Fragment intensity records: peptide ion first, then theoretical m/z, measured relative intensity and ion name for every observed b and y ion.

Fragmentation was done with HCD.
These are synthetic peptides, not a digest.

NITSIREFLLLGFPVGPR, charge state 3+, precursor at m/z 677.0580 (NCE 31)
175.119	10	y1
228.134	14	b2
263.161	22	y5++
329.193	7	y3
428.262	7	y4
525.314	54	y5
537.801	12	b9++
672.383	19	y6
729.404	94	y7
842.488	45	y8
850.990	17	b15++
850.996	17	y15++
901.520	100	y16++
928.027	12	b17++
961.510	14	b8
1074.594	37	b9
1187.678	38	b10

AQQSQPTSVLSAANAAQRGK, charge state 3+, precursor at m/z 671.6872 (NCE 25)
147.113	3	y1
200.103	42	b2
328.162	13	b3
415.194	6	b4
543.252	8	b5
543.804	3	y11++
687.378	3	y14++
735.905	100	y15++
799.934	15	y16++
828.385	3	b8
843.450	58	y17++
907.479	86	y18++
973.517	3	y10

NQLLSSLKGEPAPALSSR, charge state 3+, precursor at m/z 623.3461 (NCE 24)
175.119	6	y1
243.109	53	b2
315.682	52	y6++
349.183	3	y3
356.193	32	b3
399.727	26	y8++
462.267	3	y4
469.277	8	b4
533.304	9	y5
535.796	9	b10++
556.807	5	y11++
584.322	7	b11++
613.349	8	y12++
619.841	9	b12++
630.357	58	y6
656.865	11	y13++
700.381	48	y14++
701.394	7	y7
756.923	71	y15++
798.447	27	y8
813.465	100	y16++
984.511	6	y10
1070.584	13	b10
1238.674	7	b12

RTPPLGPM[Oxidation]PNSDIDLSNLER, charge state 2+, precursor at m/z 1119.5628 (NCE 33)
175.119	32	y1
258.156	12	b2
304.162	2	y2
417.246	3	y3
531.289	3	y4
565.346	9	b5
618.321	3	y5
622.367	2	b6
731.405	100	y6
959.516	59	y8
990.988	8	y18++
1074.543	9	y9
1161.575	2	y10
1279.610	13	b12
1372.670	8	y12
1507.721	10	b14

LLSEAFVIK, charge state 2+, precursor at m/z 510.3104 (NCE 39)
147.113	68	y1
227.175	50	b2
260.197	100	y2
314.207	4	b3
359.265	57	y3
443.250	1	b4
506.334	26	y4
514.287	1	b5
577.371	35	y5
706.413	12	y6
760.424	1	b7
793.445	81	y7
906.529	13	y8

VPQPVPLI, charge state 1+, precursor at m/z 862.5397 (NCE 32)
197.128	21	b2
245.186	6	y2
325.187	47	b3
342.239	100	y3
422.240	66	b4
441.307	3	y4
521.308	66	b5
538.360	24	y5
731.445	4	b7
763.471	7	y7

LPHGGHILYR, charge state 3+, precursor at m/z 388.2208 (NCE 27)
175.119	34	y1
211.144	9	b2
338.182	33	y2
351.208	12	y5++
408.230	29	y7++
451.266	50	y3
476.759	100	y8++
525.286	20	y9++
564.350	19	y4
599.305	9	b6
758.431	5	y6
815.452	31	y7

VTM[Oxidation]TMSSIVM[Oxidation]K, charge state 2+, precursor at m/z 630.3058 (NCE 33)
147.113	42	y1
201.123	43	b2
294.148	73	y2
348.159	9	b3
393.217	55	y3
449.206	13	b4
506.301	13	y4
580.772	10	y10++
593.333	27	y5
667.279	5	b6
680.365	95	y6
811.405	67	y7
912.453	100	y8
1059.488	27	y9
1160.536	4	y10

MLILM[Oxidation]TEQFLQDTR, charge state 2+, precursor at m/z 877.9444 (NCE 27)
175.119	10	y1
245.132	100	b2
276.167	42	y2
358.216	82	b3
391.194	27	y3
471.300	16	b4
519.252	44	y4
618.335	14	b5
632.336	36	y5
642.798	13	y10++
699.340	26	y11++
719.383	6	b6
755.882	14	y12++
779.405	40	y6
812.424	3	y13++
907.463	45	y7
976.484	7	b8
1036.506	42	y8
1123.553	14	b9
1137.553	97	y9
1236.637	3	b10
1284.589	90	y10
1397.673	71	y11
1510.757	16	y12

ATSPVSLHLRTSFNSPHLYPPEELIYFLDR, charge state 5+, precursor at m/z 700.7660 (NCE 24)
173.092	4	b2
175.119	6	y1
275.653	2	y4++
290.146	8	y2
357.184	22	y5++
403.230	23	y3
413.727	9	y6++
456.245	1	b5
470.269	3	y7++
534.790	1	y8++
550.298	52	y4
599.311	1	y9++
611.652	1	b17+++
625.846	1	b12++
647.838	1	y10++
649.346	1	b18+++
696.364	10	y11++
703.701	13	b19+++
713.362	100	y5
736.052	5	b20+++
756.402	2	b14++
768.403	7	b21+++
811.417	16	b22+++
826.446	19	y6
834.438	2	y13++
848.444	4	b16++
854.431	65	b23+++
892.126	19	b24+++
916.974	1	b17++
939.530	3	y7
973.516	2	b18++
1055.047	15	b19++
1152.100	2	b21++
1281.143	14	b23++
1337.685	4	b24++